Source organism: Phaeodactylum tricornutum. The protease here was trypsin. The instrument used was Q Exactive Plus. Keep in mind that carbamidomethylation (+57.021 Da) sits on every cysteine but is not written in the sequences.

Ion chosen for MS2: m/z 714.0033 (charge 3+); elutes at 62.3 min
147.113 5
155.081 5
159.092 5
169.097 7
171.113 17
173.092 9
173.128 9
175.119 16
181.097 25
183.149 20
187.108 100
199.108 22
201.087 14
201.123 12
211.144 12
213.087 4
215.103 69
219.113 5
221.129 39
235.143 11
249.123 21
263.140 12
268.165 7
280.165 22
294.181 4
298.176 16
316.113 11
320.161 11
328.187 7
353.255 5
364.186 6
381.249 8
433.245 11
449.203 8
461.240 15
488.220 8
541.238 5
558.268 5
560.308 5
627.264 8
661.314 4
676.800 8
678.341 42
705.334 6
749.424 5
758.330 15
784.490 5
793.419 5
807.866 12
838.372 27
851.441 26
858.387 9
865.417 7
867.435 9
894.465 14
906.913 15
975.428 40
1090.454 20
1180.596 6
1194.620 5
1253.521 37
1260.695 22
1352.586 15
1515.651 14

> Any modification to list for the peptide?
Negative.

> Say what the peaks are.
ion	m/z
a2	187.108
b2	215.103
y5	678.341
y7	975.428
y9	1253.521
y6	838.372
internal PT-H2O	181.097
internal PT	199.108
internal PTV-H2O	280.165
internal LP-CO	183.149
y8	1090.454
internal PT-CO	171.113
internal PTV	298.176
y1	175.119
internal PTVY	461.240
y14 2+	906.913
y10	1352.586
y11 2+	758.330
y11	1515.651
internal LP	211.144
y12 2+	807.866
internal TV	201.123
internal VY	263.140
internal VY-CO	235.143
y13 2+	858.387
internal TV-CO	173.128
y9 2+	627.264
y10 2+	676.800
y7 2+	488.220
b3	328.187
internal TVY	364.186
internal PTVYV	560.308
y5-NH3	661.314

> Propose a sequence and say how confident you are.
{"DVLPTVYVYDHCPFCVR": 0.99}

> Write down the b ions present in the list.
b2 and b3.

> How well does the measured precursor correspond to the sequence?
Calc. m/z 714.0045, error -1.7 ppm.